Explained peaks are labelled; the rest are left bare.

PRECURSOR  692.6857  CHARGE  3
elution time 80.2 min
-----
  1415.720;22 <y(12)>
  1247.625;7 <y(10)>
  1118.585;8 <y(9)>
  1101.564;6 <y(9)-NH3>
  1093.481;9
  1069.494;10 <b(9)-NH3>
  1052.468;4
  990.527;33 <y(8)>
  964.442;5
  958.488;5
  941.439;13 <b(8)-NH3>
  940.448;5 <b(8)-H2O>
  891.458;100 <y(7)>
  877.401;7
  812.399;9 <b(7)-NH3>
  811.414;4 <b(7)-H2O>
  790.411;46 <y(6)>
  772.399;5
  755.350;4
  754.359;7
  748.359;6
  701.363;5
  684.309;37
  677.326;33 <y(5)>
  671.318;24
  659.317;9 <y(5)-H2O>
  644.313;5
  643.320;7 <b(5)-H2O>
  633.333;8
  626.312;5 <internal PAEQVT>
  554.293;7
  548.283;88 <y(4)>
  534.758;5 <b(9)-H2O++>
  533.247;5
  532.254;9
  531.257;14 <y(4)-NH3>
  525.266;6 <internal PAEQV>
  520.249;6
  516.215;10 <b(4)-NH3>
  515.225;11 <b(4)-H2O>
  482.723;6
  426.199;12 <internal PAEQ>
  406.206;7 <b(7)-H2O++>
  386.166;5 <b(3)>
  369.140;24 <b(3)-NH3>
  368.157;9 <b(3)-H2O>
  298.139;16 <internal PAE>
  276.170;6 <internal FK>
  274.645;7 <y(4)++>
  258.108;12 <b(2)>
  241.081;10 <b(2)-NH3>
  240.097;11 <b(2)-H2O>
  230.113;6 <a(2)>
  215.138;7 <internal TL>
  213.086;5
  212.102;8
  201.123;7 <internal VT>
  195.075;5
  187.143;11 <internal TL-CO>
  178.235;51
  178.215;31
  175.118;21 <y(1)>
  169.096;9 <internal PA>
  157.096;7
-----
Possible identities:
#1 QEQFKPAEQVTLEPFER (near certain)
Calculated mass: 2075.0324 Da; Precursor mass error: +1.4 ppm; Explained intensity: 70%; Bonds covered: 11 of 16; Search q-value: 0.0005; Precursor neutral mass: 2075.035 Da; Peptide ends: one end was not made by the enzyme

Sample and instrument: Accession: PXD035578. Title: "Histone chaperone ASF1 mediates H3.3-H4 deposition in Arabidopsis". The material is from Arabidopsis thaliana. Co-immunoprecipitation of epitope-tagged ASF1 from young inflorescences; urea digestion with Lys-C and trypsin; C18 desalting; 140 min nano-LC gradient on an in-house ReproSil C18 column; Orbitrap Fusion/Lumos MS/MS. Experimental condition: strain: Col-0; method: IP-MS, 140 min gradient, Orbitrap. Protein cleavage by trypsin. The fragments were produced by HCD.